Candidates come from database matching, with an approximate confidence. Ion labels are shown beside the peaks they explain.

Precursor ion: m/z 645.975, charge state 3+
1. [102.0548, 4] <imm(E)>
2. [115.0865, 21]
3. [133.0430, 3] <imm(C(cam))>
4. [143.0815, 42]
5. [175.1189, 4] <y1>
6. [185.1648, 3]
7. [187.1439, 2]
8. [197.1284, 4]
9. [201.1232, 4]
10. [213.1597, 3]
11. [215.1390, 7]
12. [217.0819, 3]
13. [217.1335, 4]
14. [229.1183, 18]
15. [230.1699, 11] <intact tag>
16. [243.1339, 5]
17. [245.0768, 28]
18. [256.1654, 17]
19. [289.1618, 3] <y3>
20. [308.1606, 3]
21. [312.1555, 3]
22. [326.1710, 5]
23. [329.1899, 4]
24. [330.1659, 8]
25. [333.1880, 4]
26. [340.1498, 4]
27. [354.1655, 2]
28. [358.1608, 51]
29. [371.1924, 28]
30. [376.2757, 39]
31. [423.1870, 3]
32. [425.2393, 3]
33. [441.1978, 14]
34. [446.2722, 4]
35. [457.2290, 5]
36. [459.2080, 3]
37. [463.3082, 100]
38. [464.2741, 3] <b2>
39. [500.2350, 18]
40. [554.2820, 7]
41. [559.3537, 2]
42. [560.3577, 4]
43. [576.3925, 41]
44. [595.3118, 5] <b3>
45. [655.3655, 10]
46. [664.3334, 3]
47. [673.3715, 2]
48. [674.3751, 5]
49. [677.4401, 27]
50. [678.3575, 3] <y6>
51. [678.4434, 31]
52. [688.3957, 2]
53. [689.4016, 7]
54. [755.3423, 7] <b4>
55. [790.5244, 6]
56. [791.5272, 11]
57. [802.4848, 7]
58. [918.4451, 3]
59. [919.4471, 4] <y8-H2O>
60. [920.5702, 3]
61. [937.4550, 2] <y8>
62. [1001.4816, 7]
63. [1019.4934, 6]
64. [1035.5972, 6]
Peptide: [+229.1629]-AYMC[+57.0215]PFMQFIEGGR, probability 0.90
Mods: a TMT 6/10/11-plex tag on the N-terminus and carbamidomethylation on C4; Chemical formula: C84[13C]4H131N20[15N]O22S3; Explained intensity: 7%; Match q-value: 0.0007; Observed mass: 1934.903 Da

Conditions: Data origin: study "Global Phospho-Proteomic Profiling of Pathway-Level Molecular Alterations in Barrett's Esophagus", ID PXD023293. Species of origin: Homo sapiens. The sample: material: esophageal biopsy; multiplexed: Barrett's esophagus, paired adjacent normal and non-Barrett's control biopsies. Protease: trypsin. Recorded on Q Exactive HF-X. Peaks come from MaxQuant's processed lists, in which most multiply charged fragments are given as 1+.